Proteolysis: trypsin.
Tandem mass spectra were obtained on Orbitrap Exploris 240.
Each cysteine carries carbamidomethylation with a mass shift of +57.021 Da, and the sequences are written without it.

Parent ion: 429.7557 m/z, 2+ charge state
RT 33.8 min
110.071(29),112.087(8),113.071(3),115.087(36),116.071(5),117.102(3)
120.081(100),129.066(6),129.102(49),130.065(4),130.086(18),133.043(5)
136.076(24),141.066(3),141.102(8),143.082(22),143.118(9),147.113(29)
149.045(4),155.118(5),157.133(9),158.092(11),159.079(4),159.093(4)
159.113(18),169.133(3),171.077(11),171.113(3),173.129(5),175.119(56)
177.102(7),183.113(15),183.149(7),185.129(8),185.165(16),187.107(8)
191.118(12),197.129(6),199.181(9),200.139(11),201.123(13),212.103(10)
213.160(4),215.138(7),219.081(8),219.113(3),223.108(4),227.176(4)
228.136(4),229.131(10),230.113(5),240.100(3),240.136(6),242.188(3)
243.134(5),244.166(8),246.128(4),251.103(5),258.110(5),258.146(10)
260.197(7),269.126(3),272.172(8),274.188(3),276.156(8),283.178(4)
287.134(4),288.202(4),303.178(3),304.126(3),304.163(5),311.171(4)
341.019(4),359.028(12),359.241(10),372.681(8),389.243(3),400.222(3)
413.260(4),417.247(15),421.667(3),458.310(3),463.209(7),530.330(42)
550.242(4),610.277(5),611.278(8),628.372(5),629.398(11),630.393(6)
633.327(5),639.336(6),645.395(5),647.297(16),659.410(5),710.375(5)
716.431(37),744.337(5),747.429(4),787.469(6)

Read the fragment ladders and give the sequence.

Converting the precursor at m/z 429.7557 (2+) to neutral mass gives 857.497 Da.

From the C-terminus, the y series, with water plus one proton (19.018) as its origin:
y1 175.119: +156.101 = R
y2 304.163: +129.044 = E
y3 417.247: +113.084 = L/I
y4 530.330: +113.083 = L/I
y5 629.398: +99.068 = V
y6 716.431: +87.033 = S
y7 787.469: +71.038 = A
From the last y ion to the whole peptide (MH+): 71.04 = A

b ions, from the N-terminus, starting at a proton (1.007):
b2 143.082: +142.075 = a mass that would fit A + A
b3 230.113: +87.031 = S

The spectrum matches AASVLLER, whose calculated mass is 857.497 Da. The mass differences alone cannot distinguish L from I.

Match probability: 0.99
Annotation: {"y1": 175.119, "y4": 530.330, "y6": 716.431, "a2": 115.087, "b2": 143.082, "y3": 417.247, "y1-NH3": 158.092, "y5": 629.398, "internal-ASV": 258.146, "b3-H2O": 212.103, "R-NH3 immonium": 112.087, "internal-ASV-H2O": 240.136, "y7": 787.469, "y2": 304.163, "b3": 230.113, "y2-NH3": 287.134, "b4-H2O": 311.171, "y3-NH3": 400.222}